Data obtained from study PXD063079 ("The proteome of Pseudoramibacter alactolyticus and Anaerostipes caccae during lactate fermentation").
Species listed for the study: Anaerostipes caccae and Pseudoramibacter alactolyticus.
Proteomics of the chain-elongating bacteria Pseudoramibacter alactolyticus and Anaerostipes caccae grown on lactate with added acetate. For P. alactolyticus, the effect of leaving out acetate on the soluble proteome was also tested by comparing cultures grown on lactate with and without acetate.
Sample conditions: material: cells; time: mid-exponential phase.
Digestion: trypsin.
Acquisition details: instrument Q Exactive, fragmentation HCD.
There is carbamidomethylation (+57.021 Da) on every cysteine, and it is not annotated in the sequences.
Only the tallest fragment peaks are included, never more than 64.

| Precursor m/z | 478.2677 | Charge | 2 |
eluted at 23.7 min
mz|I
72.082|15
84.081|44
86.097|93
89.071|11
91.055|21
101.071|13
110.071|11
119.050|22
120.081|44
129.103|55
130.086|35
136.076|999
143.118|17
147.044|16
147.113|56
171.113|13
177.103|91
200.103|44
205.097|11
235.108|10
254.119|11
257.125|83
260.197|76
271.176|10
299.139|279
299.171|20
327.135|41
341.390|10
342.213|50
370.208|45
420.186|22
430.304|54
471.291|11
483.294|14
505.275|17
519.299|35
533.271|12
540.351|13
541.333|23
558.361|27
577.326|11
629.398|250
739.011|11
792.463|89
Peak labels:
y1: 147.113
y2: 260.197
y4: 430.304
y5: 558.361
y6: 629.398
y7: 792.463
b2: 327.135
y1-H2O: 129.103
y1-NH3: 130.086
y5-NH3: 541.333
a2: 299.139
int GI-CO: 143.118
int GI: 171.113
int AQ: 200.103
int YA: 235.108
int AQG: 257.125
int QGI: 299.171
int AQGI: 370.208
int YAQG: 420.186
K-NH3 immonium: 84.081
L/I immonium: 86.097
Q immonium: 101.071
Y immonium: 136.076
Leading candidate: YYAQGILK
Assignment confidence: high
Mods: none | Monoisotopic mass: 954.5175 Da | Error: +3.5 ppm | Matched intensity: 84% | Cleavages seen: 6 of 7 | Protein match: S1 RNA binding domain protein (ANACAC_00921, B0MBX8) | Location: 53-60 | Stretches of unproven order: G5-I6